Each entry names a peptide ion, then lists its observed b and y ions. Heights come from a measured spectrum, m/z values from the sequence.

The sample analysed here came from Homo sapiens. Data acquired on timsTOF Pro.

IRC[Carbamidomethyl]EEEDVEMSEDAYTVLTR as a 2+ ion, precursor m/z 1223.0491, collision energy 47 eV
m/z = 488.319, abundance = 100, annotation = y(4); m/z = 589.367, abundance = 92, annotation = y(5); m/z = 817.351, abundance = 72, annotation = b(6); m/z = 932.378, abundance = 52, annotation = b(7); m/z = 430.223, abundance = 36, annotation = b(3); m/z = 1031.446, abundance = 30, annotation = b(8);
m/z = 823.467, abundance = 23, annotation = y(7); m/z = 1160.489, abundance = 12, annotation = b(9)

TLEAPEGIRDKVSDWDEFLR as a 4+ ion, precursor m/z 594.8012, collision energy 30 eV
m/z = 288.203, abundance = 100, annotation = y(2); m/z = 932.963, abundance = 87, annotation = y(15)^2+; m/z = 756.389, abundance = 69, annotation = b(14)^2+; m/z = 981.489, abundance = 68, annotation = y(16)^2+; m/z = 679.341, abundance = 62, annotation = y(5); m/z = 433.214, abundance = 61, annotation = y(6)^2+;
m/z = 868.442, abundance = 58, annotation = y(14)^2+; m/z = 435.271, abundance = 44, annotation = y(3); m/z = 1017.008, abundance = 44, annotation = y(17)^2+; m/z = 564.314, abundance = 42, annotation = y(4); m/z = 1067.479, abundance = 34, annotation = y(8); m/z = 839.931, abundance = 31, annotation = y(13)^2+;
m/z = 865.420, abundance = 27, annotation = y(6); m/z = 1294.643, abundance = 27, annotation = y(10); m/z = 980.447, abundance = 19, annotation = y(7); m/z = 655.359, abundance = 18, annotation = b(12)^2+

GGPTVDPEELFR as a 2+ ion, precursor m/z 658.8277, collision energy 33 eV
m/z = 412.219, abundance = 100, annotation = b(5); m/z = 905.436, abundance = 92, annotation = y(7); m/z = 313.151, abundance = 88, annotation = b(4); m/z = 435.271, abundance = 63, annotation = y(3); m/z = 1004.505, abundance = 55, annotation = y(8); m/z = 527.246, abundance = 48, annotation = b(6);
m/z = 564.314, abundance = 37, annotation = y(4); m/z = 1105.552, abundance = 21, annotation = y(9); m/z = 790.409, abundance = 9, annotation = y(6)